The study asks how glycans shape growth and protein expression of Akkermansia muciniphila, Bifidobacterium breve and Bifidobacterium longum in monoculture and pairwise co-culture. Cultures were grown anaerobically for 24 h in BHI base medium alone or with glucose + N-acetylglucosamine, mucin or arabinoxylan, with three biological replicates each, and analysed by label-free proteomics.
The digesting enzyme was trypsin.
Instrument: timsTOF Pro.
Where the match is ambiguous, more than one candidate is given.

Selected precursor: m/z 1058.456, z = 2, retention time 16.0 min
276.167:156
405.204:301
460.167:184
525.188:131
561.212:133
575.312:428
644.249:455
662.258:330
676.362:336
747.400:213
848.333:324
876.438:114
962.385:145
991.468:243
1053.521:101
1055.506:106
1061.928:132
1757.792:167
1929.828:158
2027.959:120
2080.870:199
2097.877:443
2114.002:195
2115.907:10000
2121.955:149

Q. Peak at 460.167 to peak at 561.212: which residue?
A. Subtraction gives 101.045, which matches the residue mass of threonine (T) (101.048).

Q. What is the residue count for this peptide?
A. It contains 19 residues.

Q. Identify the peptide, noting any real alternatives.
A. ADGDTTTWNYDEATGLETR - very high

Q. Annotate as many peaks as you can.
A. 2115.907 = precursor, 644.249 = b7-H2O, 575.312 = y5, 676.362 = y6, 662.258 = b7, 848.333 = b8, 405.204 = y3, 991.468 = y9, 747.400 = y7, 460.167 = b5, 1757.792 = y15, 1929.828 = y17, 276.167 = y2, 962.385 = b9, 561.212 = b6, 876.438 = y8

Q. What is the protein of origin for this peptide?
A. YD repeat protein (Amuc_1143, B2UR84), residues 1244 to 1262.

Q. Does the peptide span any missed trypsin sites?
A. None.